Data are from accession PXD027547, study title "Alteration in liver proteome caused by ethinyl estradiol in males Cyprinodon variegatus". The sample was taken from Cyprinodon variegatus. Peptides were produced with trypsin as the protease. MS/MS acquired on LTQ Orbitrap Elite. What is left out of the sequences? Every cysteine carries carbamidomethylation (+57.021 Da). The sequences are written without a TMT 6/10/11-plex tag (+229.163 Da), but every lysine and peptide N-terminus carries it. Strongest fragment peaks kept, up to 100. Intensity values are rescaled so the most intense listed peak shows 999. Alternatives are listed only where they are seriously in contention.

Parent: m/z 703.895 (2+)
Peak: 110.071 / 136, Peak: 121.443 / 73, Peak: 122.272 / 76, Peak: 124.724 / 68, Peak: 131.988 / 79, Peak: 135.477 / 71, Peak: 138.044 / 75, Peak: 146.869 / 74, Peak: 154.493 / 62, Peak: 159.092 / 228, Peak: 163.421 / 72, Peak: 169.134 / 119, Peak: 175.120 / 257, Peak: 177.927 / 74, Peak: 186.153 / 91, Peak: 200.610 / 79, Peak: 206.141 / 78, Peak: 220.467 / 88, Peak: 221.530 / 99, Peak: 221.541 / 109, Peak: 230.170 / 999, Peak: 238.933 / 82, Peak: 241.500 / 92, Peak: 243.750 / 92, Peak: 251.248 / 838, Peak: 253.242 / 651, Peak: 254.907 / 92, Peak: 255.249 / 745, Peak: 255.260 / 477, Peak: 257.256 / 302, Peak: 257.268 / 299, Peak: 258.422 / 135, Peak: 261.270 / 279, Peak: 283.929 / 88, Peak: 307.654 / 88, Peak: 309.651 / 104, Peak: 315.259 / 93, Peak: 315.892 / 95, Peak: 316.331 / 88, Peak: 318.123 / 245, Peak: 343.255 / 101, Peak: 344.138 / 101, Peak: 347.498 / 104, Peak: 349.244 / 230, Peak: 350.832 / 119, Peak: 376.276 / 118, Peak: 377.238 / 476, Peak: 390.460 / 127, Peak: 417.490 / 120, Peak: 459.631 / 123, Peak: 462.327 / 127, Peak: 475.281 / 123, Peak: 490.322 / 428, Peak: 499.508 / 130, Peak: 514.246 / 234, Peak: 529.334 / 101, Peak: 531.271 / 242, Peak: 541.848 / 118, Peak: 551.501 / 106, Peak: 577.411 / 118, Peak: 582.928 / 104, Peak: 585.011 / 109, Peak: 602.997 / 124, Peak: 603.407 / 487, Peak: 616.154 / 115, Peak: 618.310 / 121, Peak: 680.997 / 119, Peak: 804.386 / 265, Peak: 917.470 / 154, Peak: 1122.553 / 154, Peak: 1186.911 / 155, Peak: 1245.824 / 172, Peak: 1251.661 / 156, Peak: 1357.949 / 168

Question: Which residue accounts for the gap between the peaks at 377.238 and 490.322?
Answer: The spacing of 113.084 matches leucine or isoleucine (L/I), whose residue mass is 113.084.

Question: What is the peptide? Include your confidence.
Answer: FLIWSPVCR [0.99]

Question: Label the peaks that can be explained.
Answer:
159.092	immonium W
175.120	y1
230.170	intact tag
309.651	y5(2+)
318.123	y2-NH3
349.244	a1
377.238	b1
462.327	a2
490.322	b2
514.246	y4-NH3
531.271	y4
603.407	b3
618.310	y5
804.386	y6
917.470	y7

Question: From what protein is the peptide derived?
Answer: Glutathione peroxidase (A0A3Q2CH00), residues 91 to 99.

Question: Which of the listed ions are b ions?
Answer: b1, b2 and b3.

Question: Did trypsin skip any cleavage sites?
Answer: No missed sites.